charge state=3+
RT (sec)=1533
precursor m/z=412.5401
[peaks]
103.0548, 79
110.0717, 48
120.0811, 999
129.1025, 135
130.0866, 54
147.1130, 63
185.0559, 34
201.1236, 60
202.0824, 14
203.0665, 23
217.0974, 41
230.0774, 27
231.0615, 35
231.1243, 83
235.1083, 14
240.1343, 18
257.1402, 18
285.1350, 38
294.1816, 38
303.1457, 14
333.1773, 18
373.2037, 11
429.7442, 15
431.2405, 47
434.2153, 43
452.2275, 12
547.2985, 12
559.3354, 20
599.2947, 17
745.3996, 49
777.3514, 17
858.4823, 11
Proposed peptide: FN(+0.98)DLGEKHFK
Certainty: strong
Theoretical neutral mass: 1234.5982 Da
Protein: Albumin (ALB, P35747)
Location: 35-44
Species: Equus caballus
Neutral mass: 1234.598 Da
Annotated peaks: y1 at 147.1130, y2 at 294.1816, y3 at 431.2405, y4 at 559.3354, y6 at 745.3996, y6^2 at 373.2037, y7 at 858.4823, y7^2 at 429.7442, y1-18 at 129.1025, y1-17 at 130.0866, a2 at 235.1083, internal-N(+0.98)D-28 at 203.0665, internal-N(+0.98)D at 231.0615, internal-HF-28 at 257.1402, internal-HF at 285.1350, internal-GEKH at 452.2275, imm(H) at 110.0717, imm(F) at 120.0811

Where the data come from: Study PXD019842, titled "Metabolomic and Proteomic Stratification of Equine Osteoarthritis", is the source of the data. The sample was taken from Equus caballus. Recorded for this sample: material: synovial fluid; extract: native (no depletion). The proteins had been digested by trypsin. Instrument for these spectra: Q Exactive.